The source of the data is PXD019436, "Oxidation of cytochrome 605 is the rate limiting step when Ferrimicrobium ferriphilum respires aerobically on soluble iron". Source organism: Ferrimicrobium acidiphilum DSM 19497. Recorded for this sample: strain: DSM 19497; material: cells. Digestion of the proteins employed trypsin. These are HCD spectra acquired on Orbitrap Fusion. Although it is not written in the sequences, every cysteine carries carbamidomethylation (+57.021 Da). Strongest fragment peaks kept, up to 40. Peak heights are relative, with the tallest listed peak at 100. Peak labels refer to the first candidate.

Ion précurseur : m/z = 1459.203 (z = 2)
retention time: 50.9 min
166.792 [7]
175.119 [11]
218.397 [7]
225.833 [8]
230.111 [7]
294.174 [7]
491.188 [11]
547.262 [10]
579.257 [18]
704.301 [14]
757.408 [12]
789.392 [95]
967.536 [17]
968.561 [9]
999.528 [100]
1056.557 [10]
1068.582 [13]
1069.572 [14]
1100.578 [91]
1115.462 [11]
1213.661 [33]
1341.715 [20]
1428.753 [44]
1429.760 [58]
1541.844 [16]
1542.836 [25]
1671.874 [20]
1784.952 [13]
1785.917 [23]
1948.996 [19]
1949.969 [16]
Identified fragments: [(175.12, "y1"), (579.26, "y4"), (789.39, "y6"), (999.53, "y8"), (1100.58, "y9"), (1213.66, "y10"), (1341.72, "y11"), (1428.75, "y12"), (1541.84, "y13"), (491.19, "y3-NH3"), (704.30, "b6-H2O"), (1429.76, "y12+i"), (1542.84, "y13+i")]
Call: SYSPTWFTYNELSQITPLPIAW[+31.9898]DR (0.40)